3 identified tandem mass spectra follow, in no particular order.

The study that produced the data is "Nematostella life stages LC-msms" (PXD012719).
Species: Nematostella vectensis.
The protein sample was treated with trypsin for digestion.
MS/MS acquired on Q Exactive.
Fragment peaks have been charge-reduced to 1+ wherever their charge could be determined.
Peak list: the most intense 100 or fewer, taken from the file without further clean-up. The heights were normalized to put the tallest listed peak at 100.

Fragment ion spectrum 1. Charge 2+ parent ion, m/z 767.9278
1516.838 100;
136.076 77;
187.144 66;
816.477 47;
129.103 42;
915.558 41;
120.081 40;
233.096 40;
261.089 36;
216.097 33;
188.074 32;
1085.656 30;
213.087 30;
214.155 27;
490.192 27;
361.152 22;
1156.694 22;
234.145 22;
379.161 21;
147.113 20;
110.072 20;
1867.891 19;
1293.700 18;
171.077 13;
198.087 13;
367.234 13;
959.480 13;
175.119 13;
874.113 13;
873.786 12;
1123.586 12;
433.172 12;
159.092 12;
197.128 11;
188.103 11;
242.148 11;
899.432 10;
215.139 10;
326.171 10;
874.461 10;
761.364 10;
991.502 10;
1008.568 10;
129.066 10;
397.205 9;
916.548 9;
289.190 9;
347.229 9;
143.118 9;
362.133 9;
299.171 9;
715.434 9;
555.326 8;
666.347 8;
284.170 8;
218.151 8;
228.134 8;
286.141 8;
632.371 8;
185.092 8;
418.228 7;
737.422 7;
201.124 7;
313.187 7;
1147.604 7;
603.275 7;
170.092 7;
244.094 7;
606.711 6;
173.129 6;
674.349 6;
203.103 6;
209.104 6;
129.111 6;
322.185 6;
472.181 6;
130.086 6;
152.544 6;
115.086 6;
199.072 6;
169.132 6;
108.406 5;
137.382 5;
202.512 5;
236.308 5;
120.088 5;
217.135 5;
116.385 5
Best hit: QSYAGIVTLALEAAK
Conf.: 99%
Bond coverage: 10 of 14; From protein: COMM domain-containing protein 3 (NEMVEDRAFT_v1g81873, A7RHW4)
Fragment ions:
129.103	y1-H2O
130.086	y1-NH3
136.076	imm(Y)
147.113	y1
188.103	a2
198.087	b2-H2O
199.072	b2-NH3
201.124	y2-NH3
216.097	b2
218.151	y2
242.148	int AGI
289.190	y3
361.152	b3-H2O
362.133	b3-NH3
379.161	b3
418.228	y4
433.172	b4-NH3
490.192	b5-NH3
603.275	b6-NH3
715.434	y7
816.477	y8
915.558	y9
1085.656	y11
1156.694	y12

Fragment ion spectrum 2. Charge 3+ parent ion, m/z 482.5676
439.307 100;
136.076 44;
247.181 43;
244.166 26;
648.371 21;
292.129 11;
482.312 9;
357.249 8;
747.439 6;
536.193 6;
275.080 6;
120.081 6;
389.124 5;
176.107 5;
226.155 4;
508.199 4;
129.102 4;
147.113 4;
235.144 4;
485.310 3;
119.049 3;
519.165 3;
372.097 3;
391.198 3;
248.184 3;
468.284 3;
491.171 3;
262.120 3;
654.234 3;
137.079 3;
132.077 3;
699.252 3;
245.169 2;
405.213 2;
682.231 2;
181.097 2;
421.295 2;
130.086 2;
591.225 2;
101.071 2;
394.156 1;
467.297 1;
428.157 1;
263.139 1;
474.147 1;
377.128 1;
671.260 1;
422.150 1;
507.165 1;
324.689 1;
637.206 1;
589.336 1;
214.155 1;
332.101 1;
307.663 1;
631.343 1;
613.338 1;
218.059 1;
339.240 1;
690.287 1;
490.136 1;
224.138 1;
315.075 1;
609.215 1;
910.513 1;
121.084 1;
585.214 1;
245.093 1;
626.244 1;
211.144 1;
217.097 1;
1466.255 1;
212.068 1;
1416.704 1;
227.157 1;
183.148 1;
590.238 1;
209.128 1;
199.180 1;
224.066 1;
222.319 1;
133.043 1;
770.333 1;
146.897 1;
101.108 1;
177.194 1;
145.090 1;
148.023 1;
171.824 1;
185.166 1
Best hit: NC(cam)GGFYVYQLPK
Conf.: 99%
Bond coverage: 10 of 11
Fragment ions:
101.071	imm(Q)
101.108	imm(K)
120.081	imm(F)
121.084	imm(F) M+1
129.102	y1-H2O
130.086	y1-NH3
133.043	imm(C(cam))
136.076	imm(Y)
137.079	imm(Y) M+1
147.113	y1
183.148	int LP-CO
211.144	int LP
218.059	int C(cam)G
226.155	y2-H2O
227.157	y2-H2O M+1
235.144	int YV-CO
244.166	y2
245.169	y2 M+1
262.120	int GGF
263.139	int YV
275.080	b2
292.129	int YQ
315.075	b3-NH3
324.689	y5++
332.101	b3
339.240	y3-H2O
357.249	y3
372.097	b4-NH3
389.124	b4
391.198	int VYQ
405.213	int YQL
422.150	int C(cam)GGF
467.297	y4-H2O
468.284	y4-NH3
485.310	y4
508.199	a5
519.165	b5-NH3
536.193	b5
631.343	y5-NH3
648.371	y5
671.260	a6
682.231	b6-NH3
699.252	b6
747.439	y6

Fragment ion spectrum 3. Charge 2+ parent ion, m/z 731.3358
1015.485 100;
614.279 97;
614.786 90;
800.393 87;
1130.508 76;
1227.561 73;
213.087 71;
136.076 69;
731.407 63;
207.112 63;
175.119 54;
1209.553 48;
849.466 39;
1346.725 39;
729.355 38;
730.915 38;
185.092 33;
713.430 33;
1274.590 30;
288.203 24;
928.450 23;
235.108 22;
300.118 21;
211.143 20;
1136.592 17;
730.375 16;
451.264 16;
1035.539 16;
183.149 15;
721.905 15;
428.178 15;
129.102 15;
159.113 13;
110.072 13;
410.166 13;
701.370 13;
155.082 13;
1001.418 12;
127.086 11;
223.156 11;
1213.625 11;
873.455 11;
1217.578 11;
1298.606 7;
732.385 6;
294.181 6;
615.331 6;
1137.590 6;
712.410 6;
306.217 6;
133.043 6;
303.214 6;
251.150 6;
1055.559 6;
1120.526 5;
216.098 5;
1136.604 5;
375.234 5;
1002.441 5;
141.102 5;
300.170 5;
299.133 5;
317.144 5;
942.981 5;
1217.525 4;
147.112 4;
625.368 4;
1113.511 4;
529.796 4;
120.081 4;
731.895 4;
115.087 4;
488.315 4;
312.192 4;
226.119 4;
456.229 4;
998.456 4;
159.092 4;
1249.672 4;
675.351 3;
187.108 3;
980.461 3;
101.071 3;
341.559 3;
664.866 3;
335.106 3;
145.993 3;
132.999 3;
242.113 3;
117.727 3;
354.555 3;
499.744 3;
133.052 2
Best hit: YAPDSQADYYIR
Conf.: 99%
Bond coverage: 10 of 11; From protein: Group XV phospholipase A2 (NEMVEDRAFT_v1g192479, A7SQQ2)
Fragment ions:
101.071	imm(Q)
136.076	imm(Y)
175.119	y1
185.092	int PD-CO
207.112	a2
213.087	int PD
216.098	int SQ
235.108	b2
288.203	y2
300.118	int PDS
428.178	int PDSQ
451.264	y3
614.279	y10++
614.786	y10++ M+1
729.355	y5
800.393	y6
928.450	y7
998.456	y8-NH3
1015.485	y8
1130.508	y9
1209.553	y10-H2O
1227.561	y10
1298.606	y11